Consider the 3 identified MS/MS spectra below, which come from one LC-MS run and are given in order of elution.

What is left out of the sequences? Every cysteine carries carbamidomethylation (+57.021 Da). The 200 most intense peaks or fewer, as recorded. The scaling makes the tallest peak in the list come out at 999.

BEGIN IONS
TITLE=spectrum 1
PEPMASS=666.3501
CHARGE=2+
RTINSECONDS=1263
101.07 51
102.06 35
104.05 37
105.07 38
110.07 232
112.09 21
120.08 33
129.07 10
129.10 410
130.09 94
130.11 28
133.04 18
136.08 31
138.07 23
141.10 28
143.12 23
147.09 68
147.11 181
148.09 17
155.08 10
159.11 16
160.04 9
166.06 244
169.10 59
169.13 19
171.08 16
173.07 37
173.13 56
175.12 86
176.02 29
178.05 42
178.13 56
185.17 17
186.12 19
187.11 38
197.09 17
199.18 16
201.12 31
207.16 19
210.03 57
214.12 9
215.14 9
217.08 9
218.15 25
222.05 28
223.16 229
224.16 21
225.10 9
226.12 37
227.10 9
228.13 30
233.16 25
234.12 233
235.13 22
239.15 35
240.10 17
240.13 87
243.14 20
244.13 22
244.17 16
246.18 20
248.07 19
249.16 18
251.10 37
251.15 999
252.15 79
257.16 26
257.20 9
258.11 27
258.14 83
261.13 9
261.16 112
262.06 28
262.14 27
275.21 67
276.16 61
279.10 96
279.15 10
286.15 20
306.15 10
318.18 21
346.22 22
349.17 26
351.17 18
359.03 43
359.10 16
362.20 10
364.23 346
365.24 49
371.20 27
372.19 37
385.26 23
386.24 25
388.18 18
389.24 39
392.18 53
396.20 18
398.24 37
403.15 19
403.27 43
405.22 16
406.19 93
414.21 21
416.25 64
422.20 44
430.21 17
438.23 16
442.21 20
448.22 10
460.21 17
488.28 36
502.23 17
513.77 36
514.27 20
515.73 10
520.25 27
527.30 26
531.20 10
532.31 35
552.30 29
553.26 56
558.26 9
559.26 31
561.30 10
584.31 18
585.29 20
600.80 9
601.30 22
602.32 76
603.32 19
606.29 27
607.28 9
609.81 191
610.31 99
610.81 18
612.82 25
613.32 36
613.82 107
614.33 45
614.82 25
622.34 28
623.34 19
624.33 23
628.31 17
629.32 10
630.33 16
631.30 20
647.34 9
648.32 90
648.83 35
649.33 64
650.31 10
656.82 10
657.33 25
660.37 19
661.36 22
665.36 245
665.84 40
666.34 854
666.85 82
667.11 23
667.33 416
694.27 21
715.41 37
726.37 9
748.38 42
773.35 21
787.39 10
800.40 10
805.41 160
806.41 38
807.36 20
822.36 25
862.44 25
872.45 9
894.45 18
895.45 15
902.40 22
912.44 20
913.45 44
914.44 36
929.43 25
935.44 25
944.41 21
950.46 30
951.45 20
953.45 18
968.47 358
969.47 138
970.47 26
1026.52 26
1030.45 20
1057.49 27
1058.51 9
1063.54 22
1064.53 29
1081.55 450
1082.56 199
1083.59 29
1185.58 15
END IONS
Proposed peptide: LHLYGSEEQKK
Est. probability: 99%
Intensity explained: 45%
Backbone bonds with an ion: 10 of 10
Order not fixed by the main ion series: none
Peak identities:
101.07  immonium Q
102.06  immonium E
110.07  immonium H
129.10  y_1-H2O
130.09  y_1-NH3
130.11  y_1-H2O+i
136.08  immonium Y
147.11  y_1
217.08  int. SE
223.16  a_2
224.16  a_2+i
240.10  int. EQ-H2O
251.15  b_2
252.15  b_2+i
257.16  int. QK
257.20  y_2-H2O
258.11  int. EQ
275.21  y_2
346.22  b_3-H2O
364.23  b_3
365.24  b_3+i
385.26  y_3-H2O
386.24  y_3-NH3
403.15  int. GSEE
403.27  y_3
414.21  int. HLY
520.25  b_9-H2O²⁺
527.30  b_4
532.31  y_4
584.31  b_5
600.80  y_10-H2O²⁺
601.30  y_10-NH3²⁺
609.81  y_10²⁺
610.31  y_10²⁺+i
610.81  y_10²⁺+2i
661.36  y_5
748.38  y_6
787.39  y_7-H2O
800.40  b_7
805.41  y_7
806.41  y_7+i
929.43  b_8
950.46  y_8-H2O
951.45  y_8-NH3
968.47  y_8
969.47  y_8+i
970.47  y_8+2i
1057.49  b_9
1063.54  y_9-H2O
1064.53  y_9-NH3
1081.55  y_9
1082.56  y_9+i

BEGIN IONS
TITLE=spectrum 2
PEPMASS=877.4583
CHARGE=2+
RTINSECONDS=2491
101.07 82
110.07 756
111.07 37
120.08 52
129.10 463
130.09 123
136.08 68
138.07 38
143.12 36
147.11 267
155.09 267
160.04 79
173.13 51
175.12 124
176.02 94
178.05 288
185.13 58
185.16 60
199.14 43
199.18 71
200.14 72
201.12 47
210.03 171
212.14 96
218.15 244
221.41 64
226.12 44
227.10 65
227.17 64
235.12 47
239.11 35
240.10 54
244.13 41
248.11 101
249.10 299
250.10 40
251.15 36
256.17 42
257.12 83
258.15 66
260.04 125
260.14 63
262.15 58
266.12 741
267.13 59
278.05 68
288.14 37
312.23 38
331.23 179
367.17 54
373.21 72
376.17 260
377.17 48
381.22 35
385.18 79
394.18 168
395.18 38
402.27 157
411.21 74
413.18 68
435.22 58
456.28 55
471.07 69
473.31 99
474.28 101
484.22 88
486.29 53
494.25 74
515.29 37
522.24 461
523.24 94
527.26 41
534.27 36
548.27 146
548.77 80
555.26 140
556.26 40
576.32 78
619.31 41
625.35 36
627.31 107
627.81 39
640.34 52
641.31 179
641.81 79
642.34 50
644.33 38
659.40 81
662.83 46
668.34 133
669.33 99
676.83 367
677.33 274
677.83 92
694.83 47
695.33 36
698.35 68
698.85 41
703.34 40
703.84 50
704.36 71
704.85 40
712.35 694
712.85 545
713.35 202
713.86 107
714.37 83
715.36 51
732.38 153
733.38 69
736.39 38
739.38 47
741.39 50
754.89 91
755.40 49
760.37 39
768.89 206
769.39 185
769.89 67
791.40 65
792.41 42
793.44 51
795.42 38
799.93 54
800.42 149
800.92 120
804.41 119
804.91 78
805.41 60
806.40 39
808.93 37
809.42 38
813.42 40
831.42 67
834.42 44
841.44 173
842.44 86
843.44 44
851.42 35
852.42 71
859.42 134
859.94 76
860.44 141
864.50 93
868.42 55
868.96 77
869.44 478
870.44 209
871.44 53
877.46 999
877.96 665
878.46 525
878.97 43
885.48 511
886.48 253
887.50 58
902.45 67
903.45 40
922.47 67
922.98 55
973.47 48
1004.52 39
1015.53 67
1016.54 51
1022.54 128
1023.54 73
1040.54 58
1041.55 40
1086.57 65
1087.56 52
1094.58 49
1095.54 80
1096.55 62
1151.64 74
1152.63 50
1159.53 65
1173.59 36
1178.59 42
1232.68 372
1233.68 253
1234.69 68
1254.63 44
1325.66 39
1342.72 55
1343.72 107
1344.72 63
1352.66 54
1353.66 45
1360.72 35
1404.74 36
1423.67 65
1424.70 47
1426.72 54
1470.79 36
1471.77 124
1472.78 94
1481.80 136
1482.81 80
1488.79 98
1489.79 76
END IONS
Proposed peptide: HQQQPLHPEWAALAK
Est. probability: 99%
Intensity explained: 70%
Backbone bonds with an ion: 12 of 14
Order not fixed by the main ion series: P5-L6, P8-E9
Peak identities:
101.07  immonium Q
110.07  immonium H
111.07  immonium H+i
129.10  y_1-H2O
130.09  y_1-NH3
147.11  y_1
185.13  int. AL
200.14  y_2-H2O
201.12  y_2-NH3
218.15  y_2
226.12  int. QP
227.10  int. PE
235.12  int. HP
248.11  b_2-H2O
249.10  b_2-NH3
250.10  b_2-NH3+i
251.15  int. LH
256.17  int. AAL
257.12  int. QQ
266.12  b_2
267.13  b_2+i
331.23  y_3
376.17  b_3-H2O
385.18  int. QQQ
394.18  b_3
395.18  b_3+i
402.27  y_4
413.18  int. PEW
435.22  b_7²⁺
456.28  y_5-NH3
473.31  y_5
484.22  int. PEWA
494.25  a_4
522.24  b_4
523.24  b_4+i
548.27  b_9²⁺
548.77  b_9²⁺+i
555.26  int. PEWAA
556.26  int. PEWAA+i
641.31  b_10²⁺
668.34  int. PEWAAL
669.33  int. PEWAAL+i
676.83  b_11²⁺
677.33  b_11²⁺+i
677.83  b_11²⁺+2i
703.34  b_12-H2O²⁺
703.84  b_12-NH3²⁺
712.35  b_12²⁺
712.85  b_12²⁺+i
713.35  b_12²⁺+2i
715.36  b_6-NH3
732.38  b_6
733.38  b_6+i
736.39  y_13-NH3²⁺
760.37  b_13-NH3²⁺
768.89  b_13²⁺
769.39  b_13²⁺+i
769.89  b_13²⁺+2i
799.93  y_14-H2O²⁺
800.42  y_14-NH3²⁺
800.92  y_14-NH3²⁺+i
804.41  b_14²⁺
804.91  b_14²⁺+i
805.41  b_14²⁺+2i
808.93  y_14²⁺
841.44  a_7
842.44  a_7+i
843.44  a_7+2i
869.44  b_7
870.44  b_7+i
871.44  b_7+2i
877.46  parent²⁺
877.96  parent²⁺+i
878.46  parent²⁺+2i
878.97  parent²⁺+3i
885.48  y_8
886.48  y_8+i
1004.52  y_9-H2O
1022.54  y_9
1023.54  y_9+i
1095.54  b_9
1096.55  b_9+i
1232.68  y_11
1233.68  y_11+i
1234.69  y_11+2i
1342.72  y_12-H2O
1343.72  y_12-NH3
1344.72  y_12-NH3+i
1352.66  b_11
1353.66  b_11+i
1360.72  y_12
1423.67  b_12
1470.79  y_13-H2O
1471.77  y_13-NH3
1472.78  y_13-NH3+i
1488.79  y_13
1489.79  y_13+i

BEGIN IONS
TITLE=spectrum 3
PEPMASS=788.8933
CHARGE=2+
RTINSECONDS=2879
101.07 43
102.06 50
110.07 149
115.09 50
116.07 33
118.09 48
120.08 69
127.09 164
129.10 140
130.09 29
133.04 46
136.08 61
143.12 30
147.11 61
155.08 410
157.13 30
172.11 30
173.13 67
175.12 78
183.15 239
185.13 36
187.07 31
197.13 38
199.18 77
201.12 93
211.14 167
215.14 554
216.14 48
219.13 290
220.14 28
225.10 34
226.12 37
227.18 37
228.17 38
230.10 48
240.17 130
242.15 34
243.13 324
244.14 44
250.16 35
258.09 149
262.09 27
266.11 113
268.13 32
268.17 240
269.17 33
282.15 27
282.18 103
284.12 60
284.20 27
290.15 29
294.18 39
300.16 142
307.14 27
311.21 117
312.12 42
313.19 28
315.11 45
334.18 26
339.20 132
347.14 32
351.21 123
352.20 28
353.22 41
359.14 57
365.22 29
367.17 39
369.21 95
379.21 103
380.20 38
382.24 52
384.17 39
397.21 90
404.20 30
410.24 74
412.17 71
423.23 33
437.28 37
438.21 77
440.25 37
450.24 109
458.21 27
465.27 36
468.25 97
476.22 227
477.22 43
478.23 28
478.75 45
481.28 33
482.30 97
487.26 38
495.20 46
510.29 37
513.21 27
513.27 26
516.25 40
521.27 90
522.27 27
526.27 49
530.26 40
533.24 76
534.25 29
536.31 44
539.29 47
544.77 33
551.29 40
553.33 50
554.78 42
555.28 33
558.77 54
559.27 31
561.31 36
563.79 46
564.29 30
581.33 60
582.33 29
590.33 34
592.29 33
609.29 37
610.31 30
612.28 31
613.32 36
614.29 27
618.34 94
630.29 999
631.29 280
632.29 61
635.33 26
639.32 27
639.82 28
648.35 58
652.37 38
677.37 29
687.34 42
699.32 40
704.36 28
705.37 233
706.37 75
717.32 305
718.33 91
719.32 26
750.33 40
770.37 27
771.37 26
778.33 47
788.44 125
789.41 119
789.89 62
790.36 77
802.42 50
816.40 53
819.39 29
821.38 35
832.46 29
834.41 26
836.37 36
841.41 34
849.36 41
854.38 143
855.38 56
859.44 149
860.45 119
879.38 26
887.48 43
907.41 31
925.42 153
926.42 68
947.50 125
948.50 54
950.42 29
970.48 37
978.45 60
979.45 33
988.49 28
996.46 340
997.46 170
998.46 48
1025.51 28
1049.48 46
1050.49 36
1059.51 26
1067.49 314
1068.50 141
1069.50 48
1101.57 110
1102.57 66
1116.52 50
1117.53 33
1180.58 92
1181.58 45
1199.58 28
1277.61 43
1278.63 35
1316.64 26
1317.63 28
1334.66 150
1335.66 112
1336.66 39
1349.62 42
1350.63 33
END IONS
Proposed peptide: LEGPLAAAHSPGPCTV
Est. probability: 99%
Intensity explained: 62%
Backbone bonds with an ion: 13 of 15
Order not fixed by the main ion series: L1-E2, P13-C14
Peak identities:
102.06  immonium E
110.07  immonium H
118.09  y_1
127.09  int. GP-CO
133.04  immonium C(cam)
155.08  int. GP
157.13  int. LA-CO
183.15  int. PL-CO
185.13  int. LA
187.07  int. EG
201.12  y_2-H2O
211.14  int. PL
215.14  a_2
216.14  a_2+i
219.13  y_2
220.14  y_2+i
225.10  int. HS
230.10  int. PC-CO
243.13  b_2
244.14  b_2+i
258.09  int. PC
262.09  int. CT
266.11  int. EGP-H2O
268.17  int. GPL
269.17  int. GPL+i
282.15  b_3-H2O
282.18  int. PLA
284.12  int. EGP
300.16  b_3
315.11  int. GPC
339.20  int. GPLA
353.22  int. PLAA
359.14  int. PCT
369.21  a_4
397.21  b_4
412.17  int. PGPC
458.21  y_4-H2O
476.22  y_4
477.22  y_4+i
482.30  a_5
510.29  b_5
533.24  y_5
534.25  y_11²⁺
551.29  b_12²⁺
553.33  a_6
561.31  int. PLAAAH
581.33  b_6
582.33  b_6+i
612.28  y_6-H2O
630.29  y_6
631.29  y_6+i
639.32  y_13²⁺
639.82  y_13²⁺+i
652.37  b_7
699.32  y_7-H2O
717.32  y_7
718.33  y_7+i
719.32  y_7+2i
836.37  y_8-H2O
854.38  y_8
855.38  y_8+i
907.41  y_9-H2O
925.42  y_9
926.42  y_9+i
947.50  b_10
948.50  b_10+i
978.45  y_10-H2O
979.45  y_10-H2O+i
996.46  y_10
997.46  y_10+i
998.46  y_10+2i
1049.48  y_11-H2O
1050.49  y_11-H2O+i
1067.49  y_11
1068.50  y_11+i
1069.50  y_11+2i
1101.57  b_12
1102.57  b_12+i
1180.58  y_12
1181.58  y_12+i
1316.64  y_14-H2O
1317.63  y_14-H2O+i
1334.66  y_14
1335.66  y_14+i
1336.66  y_14+2i

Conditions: The origin of the sample is Homo sapiens. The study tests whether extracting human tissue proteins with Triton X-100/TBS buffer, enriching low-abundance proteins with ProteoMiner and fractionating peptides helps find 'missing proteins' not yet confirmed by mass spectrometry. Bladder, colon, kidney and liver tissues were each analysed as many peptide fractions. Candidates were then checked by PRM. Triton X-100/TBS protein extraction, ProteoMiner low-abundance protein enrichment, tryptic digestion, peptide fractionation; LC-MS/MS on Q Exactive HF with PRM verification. The data were collected using HCD fragmentation.